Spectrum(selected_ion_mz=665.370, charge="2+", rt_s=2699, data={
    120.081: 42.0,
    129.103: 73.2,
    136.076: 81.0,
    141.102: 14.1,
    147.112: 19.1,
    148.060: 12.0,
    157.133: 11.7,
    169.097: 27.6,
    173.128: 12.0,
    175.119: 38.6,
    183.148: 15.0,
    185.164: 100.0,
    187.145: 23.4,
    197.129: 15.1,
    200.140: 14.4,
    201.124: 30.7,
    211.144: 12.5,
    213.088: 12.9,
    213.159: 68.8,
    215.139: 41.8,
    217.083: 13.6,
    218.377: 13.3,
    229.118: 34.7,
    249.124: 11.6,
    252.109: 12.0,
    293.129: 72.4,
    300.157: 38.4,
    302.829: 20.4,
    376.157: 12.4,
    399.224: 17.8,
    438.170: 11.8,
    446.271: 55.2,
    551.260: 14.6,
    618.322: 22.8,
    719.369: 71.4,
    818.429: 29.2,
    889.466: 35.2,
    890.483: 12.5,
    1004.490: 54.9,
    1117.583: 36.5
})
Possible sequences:
#1 IVIDAVTGDTAVR - confident
Modifications: none
Elemental formula: C57H100N16O20
Monoisotopic mass: 1328.7300 Da
Matched intensity: 53%
Bond coverage: 8 of 12
Termini: one end was not made by the enzyme
Residues whose order the peaks leave open: I1-V2, G8-D9, T10-V12
Peak identities: 175.119: y1 | 446.271: y4 | 618.322: y6 | 719.369: y7 | 818.429: y8 | 889.466: y9 | 1004.490: y10 | 1117.583: y11 | 213.159: b2 | 185.164: a2 | 173.128: internal VT-CO | 201.124: internal VT | 217.083: internal DT | 229.118: internal ID | 300.157: internal IDA | 399.224: internal VIDA

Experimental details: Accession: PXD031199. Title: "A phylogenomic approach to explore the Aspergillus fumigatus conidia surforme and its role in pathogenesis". Conditions of this sample: material: conidial surface peptides (trypsin shaving); medium: potato dextrose agar. Protease used: trypsin. The spectra were recorded on Q Exactive HF.